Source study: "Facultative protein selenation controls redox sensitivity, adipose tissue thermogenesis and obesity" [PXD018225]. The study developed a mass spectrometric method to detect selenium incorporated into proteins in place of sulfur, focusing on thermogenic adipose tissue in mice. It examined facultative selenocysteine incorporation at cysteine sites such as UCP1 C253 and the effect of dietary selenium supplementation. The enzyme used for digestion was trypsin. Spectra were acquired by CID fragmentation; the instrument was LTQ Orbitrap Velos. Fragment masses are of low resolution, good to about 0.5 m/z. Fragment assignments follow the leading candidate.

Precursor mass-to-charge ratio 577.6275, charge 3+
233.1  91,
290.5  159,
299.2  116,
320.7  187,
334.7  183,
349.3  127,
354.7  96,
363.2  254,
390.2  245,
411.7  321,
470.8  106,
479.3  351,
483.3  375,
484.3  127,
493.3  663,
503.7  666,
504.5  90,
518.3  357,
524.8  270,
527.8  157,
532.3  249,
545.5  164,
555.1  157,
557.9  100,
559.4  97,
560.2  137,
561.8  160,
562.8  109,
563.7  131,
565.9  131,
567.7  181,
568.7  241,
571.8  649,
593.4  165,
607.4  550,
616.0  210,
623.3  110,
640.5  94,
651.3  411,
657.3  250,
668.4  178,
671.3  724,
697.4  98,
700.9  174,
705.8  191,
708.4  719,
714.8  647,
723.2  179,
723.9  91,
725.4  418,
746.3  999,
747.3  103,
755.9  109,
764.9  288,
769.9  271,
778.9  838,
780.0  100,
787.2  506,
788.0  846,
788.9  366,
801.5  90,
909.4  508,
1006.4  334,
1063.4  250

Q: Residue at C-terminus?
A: Arginine, symbol R.

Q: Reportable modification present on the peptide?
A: Yes, the peptide is modified: a TMT 6/10/11-plex tag on the N-terminus and N-ethylmaleimide on C9.

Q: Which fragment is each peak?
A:
y3+ +SQR	390.2
y4+ +Q	518.3
y5+ +C(+125.05)	746.3
y6+ +Y	909.4
y7+ +P	1006.4
y7++	503.7
y8+ +G	1063.4
y8++	532.3
y9++ +A	567.7
b4++	299.2
b5+ +A	668.4
b5++	334.7
b6+ +G	725.4
b6++	363.2
b7++ +P	411.7
b8++ +Y	493.3
b9++ +C(+125.05)	607.4
b10++ +Q	671.3
b11++ +S	714.8
b12++ +Q	778.9
b3-NH3+	483.3
b5-NH3+	651.3
b11-H2O++	705.8
b12-H2O++	769.9
parent-H2O+++	571.8
b3-NH3+ isotope	484.3
y5+ isotope	747.3

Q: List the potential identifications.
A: (+229.16)-RGGPAGPYC(+125.05)QSQR
Reliability: 99%

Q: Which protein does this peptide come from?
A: Nondiscriminating glutamyl-tRNA synthetase EARS2, mitochondrial (Ears2, Q9CXJ1), residues 108 to 120.

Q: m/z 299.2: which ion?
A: At m/z 299.2 the ion is b4++, which denotes the first 4 residues (RGGP), charge 2+.